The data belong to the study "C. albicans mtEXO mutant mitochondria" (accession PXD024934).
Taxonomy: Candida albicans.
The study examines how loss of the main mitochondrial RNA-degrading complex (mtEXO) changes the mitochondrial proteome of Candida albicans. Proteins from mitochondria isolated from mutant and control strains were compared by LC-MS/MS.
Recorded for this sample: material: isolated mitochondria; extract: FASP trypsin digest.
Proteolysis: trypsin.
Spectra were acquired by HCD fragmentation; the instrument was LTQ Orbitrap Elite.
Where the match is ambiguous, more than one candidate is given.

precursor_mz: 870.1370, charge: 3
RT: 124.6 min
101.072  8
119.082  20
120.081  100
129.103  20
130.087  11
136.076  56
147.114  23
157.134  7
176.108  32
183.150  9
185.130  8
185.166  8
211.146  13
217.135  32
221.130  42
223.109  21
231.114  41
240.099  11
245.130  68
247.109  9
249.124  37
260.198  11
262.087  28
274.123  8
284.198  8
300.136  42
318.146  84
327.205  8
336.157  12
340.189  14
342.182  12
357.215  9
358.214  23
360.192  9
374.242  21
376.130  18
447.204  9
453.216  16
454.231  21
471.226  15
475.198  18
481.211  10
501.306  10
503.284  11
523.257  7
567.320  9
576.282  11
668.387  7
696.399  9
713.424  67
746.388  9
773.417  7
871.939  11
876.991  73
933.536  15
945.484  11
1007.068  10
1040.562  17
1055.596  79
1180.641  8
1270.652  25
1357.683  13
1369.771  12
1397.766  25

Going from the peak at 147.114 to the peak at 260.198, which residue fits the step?
Here the gap is 113.084, a match for leucine or isoleucine (L/I) with its residue mass of 113.084.

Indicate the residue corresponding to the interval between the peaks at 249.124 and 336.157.
Gap: 87.033 | Match: serine (S) | Residue mass: 87.032

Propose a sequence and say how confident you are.
#1 FTSYPFIPGRPTPAYTVPLENLK, confident, 99%

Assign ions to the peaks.
ion	m/z
y1	147.114
y2	260.198
y3	374.242
y4	503.284
y6	713.424
y6++	357.215
y16++	876.991
y17++	933.536
y18++	1007.068
y19++	1055.596
y21++	1180.641
b2	249.124
b3	336.157
y1-H2O	129.103
y1-NH3	130.087
y6-NH3	696.399
b2-H2O	231.114
b3-H2O	318.146
b4-H2O	481.211
a2	221.130
int. IP-CO	183.150
int. IP	211.146
int. PF-CO	217.135
int. PF	245.130
int. PLE	340.189
int. PFI	358.214
int. PLEN	454.231
int. PLENL	567.320
int. PFIPGR	668.387
Imm-F	120.081
Imm-Y	136.076